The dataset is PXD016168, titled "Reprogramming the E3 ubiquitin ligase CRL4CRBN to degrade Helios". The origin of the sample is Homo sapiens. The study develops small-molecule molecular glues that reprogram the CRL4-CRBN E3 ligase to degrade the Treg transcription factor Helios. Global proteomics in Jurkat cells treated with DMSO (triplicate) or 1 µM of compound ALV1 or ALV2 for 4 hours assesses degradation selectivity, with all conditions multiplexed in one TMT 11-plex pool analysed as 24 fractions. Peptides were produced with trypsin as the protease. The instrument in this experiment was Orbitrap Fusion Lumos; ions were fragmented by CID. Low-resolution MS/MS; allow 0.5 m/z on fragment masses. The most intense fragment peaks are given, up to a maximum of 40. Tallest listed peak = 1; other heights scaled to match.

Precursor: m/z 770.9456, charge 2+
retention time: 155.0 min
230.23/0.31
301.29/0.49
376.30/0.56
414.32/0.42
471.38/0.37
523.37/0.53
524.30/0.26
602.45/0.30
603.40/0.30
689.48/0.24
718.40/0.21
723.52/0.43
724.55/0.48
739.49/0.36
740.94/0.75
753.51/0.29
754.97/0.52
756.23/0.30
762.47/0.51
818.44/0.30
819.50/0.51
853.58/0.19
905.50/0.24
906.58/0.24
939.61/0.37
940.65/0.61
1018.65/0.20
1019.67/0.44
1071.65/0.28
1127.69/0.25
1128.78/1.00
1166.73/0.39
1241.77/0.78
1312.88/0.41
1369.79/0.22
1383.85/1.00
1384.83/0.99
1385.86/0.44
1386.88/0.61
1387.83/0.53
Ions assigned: y1 +K[+229.1629] 376.30 | y2 +F 523.37 | y4 +SL 723.52 | y6 +SE 939.61 | y8 +GM 1127.69 | b1 +[+229.1629]-A 301.29 | b2 +L 414.32 | b3 +G 471.38 | b4 +M 602.45 | b5 +S 689.48 | b6 +E 818.44 | b7 +S 905.50 | b8 +L 1018.65
Suggested sequence: [+229.1629]-ALGMSESLFK[+229.1629] (prob. 0.99)
Modifications: a TMT 6/10/11-plex tag on the N-terminus and a TMT 6/10/11-plex tag on K10
Monoisotopic mass: 1539.8736 Da
Intensity explained: 27%
Cleavages seen: 9 of 9
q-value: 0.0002
Species: Homo sapiens
Measured neutral mass: 1539.877 Da
Order not fixed by the main ion series: none